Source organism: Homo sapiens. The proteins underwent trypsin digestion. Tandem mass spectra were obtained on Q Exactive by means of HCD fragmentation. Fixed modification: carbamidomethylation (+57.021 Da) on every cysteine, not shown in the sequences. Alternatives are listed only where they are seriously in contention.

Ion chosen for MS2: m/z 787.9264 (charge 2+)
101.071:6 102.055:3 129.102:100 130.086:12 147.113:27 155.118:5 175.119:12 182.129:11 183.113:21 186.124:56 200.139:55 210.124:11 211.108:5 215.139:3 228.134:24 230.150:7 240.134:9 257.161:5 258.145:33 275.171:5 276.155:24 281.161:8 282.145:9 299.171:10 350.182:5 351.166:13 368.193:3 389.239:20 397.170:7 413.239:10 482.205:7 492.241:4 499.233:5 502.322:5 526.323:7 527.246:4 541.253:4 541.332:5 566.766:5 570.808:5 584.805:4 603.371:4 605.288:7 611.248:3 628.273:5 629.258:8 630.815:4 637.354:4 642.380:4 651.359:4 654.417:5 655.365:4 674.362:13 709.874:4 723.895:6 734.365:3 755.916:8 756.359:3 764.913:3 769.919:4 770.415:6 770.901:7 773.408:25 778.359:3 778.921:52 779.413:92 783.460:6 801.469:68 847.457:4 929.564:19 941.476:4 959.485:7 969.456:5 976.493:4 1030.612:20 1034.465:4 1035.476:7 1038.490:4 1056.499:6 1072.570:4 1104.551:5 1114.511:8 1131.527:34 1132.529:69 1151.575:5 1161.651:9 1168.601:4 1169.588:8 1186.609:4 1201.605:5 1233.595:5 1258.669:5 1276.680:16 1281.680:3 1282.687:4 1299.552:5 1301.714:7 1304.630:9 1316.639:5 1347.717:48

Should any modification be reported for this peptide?
Yes, record formylation on S4.

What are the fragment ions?
147.113: y1, 276.155: y2, 389.239: y3, 502.322: y4, 603.371: y5, 801.469: y7, 929.564: y8, 1030.612: y9, 1161.651: y10, 1276.680: y11, 1347.717: y12, 674.362: y12^2+, 723.895: y13^2+, 228.134: b2, 299.171: b3, 1186.609: b11, 129.102: y1-H2O, 130.086: y1-NH3, 258.145: y2-H2O, 783.460: y7-H2O, 1258.669: y11-H2O, 210.124: b2-H2O, 211.108: b2-NH3, 281.161: b3-H2O, 282.145: b3-NH3, 397.170: b4-NH3, 628.273: b6-H2O, 629.258: b6-NH3, 1056.499: b10-NH3, 1168.601: b11-H2O, 1169.588: b11-NH3, 584.805: b11-H2O^2+, 1281.680: b12-H2O, 101.071: a1, 200.139: a2, 778.921: precursor-H2O^2+, 779.413: precursor-NH3^2+, 215.139: int(TI), 230.150: int(TK), 413.239: int(PTTI), 526.323: int(PTTII), 655.365: int(PTTIIE), 102.055: immonium E, 1282.687: b12-H2O isotope

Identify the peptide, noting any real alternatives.
QVAS(+27.99)MTKPTTIIEK (confidence 90%)

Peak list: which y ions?
y1, y2, y3, y4, y5, y7, y8, y9, y10, y11, y12 and y13.

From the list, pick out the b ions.
b2, b3 and b11.